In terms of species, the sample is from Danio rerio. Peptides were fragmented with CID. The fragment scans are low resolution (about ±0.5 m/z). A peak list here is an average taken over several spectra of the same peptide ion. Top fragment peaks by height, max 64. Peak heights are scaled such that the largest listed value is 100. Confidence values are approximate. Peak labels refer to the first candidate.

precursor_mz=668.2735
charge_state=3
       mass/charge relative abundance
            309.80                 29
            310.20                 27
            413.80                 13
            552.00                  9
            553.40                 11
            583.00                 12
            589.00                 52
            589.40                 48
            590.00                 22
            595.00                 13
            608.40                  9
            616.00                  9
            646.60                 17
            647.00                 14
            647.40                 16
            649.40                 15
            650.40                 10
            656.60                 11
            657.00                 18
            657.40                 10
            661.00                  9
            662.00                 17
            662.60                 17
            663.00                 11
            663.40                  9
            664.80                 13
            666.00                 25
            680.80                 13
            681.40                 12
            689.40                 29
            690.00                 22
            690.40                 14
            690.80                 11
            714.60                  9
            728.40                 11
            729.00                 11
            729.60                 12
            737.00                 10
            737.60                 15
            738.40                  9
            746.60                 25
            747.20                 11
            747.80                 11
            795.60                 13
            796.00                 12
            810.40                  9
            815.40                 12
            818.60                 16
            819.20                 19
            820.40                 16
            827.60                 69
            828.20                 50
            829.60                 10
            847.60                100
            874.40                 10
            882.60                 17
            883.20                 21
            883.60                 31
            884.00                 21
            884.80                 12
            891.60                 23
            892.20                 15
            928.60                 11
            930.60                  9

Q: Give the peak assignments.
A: 310.20 y2 | 589.00 b9(2+) | 827.60 y13(2+) | 847.60 b14(2+)

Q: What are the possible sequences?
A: {"GYQYIM[Oxidation]EC[Carbamidomethyl]DHHGGEYK": 0.99}